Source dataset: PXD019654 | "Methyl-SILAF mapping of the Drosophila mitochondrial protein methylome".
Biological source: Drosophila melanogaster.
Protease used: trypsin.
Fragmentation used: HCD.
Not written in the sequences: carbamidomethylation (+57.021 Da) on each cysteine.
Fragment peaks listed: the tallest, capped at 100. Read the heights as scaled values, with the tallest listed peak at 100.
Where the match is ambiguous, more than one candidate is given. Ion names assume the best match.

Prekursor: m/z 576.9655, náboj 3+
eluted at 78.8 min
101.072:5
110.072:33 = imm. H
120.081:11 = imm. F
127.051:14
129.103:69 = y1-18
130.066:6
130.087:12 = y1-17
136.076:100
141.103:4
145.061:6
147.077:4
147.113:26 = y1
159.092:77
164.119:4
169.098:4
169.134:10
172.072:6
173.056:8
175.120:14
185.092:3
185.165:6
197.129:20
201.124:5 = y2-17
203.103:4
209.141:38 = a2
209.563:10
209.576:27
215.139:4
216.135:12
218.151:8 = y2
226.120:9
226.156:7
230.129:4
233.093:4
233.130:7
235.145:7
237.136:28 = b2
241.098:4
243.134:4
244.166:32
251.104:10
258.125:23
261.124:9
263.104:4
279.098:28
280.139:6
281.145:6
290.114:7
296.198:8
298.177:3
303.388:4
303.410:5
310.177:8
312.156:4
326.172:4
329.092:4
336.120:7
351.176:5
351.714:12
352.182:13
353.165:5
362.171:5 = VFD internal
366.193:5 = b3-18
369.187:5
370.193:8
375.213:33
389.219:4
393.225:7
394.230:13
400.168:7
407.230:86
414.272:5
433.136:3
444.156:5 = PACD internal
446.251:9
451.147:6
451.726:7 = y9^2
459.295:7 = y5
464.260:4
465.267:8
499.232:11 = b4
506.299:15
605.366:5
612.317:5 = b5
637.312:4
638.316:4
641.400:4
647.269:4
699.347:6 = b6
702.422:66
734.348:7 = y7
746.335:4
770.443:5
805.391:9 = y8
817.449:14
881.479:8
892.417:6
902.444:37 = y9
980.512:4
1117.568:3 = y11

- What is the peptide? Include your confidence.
  HVFDISKPACDGLAAK
Estimated confidence: confident, 99%

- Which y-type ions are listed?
  y1, y2, y5, y7, y8, y9 and y11.

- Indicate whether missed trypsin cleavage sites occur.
  Zero.